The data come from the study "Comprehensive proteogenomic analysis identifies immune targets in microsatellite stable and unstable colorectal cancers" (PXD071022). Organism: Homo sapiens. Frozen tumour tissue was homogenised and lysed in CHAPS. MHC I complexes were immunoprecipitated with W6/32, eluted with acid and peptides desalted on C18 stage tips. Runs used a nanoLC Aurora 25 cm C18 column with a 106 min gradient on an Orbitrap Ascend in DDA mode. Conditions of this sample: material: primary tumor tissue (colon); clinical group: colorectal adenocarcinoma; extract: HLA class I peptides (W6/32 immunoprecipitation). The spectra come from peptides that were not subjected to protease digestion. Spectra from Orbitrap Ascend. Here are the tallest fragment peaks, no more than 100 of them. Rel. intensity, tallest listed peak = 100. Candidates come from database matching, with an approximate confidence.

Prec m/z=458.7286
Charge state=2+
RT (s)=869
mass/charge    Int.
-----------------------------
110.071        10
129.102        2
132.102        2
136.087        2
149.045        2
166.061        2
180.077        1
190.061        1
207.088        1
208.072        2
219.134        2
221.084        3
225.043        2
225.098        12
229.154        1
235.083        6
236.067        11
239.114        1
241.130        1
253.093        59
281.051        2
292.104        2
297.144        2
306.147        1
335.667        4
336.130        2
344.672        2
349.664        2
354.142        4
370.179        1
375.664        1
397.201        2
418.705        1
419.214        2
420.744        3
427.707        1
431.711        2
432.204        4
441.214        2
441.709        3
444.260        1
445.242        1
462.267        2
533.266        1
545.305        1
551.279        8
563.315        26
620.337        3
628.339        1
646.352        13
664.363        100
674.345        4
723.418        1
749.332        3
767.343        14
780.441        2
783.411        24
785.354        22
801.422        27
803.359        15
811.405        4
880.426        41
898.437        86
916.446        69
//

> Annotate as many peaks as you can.
664.363 y6+; 916.446 p+; 253.093 b2+; 801.422 y7+; 563.315 y5+; 783.411 y7-H2O+; 785.354 b7+; 767.343 b7-H2O+; 646.352 y6-H2O+; 225.098 a2+; 110.071 H immonium; 235.083 b2-H2O+; 354.142 b3+; 297.144 b5-H2O++; 336.130 b3-H2O+; 462.267 y4+; 132.102 y1+; 349.664 b6++; 219.134 y2+; 239.114 HT internal; 445.242 y4-NH3+; 306.147 b5++; 545.305 y5-H2O+; 444.260 y4-H2O+

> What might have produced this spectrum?
1) DHTTRSSL (99%)

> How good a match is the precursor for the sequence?
Error +1.8 ppm vs. calculated m/z 458.7278.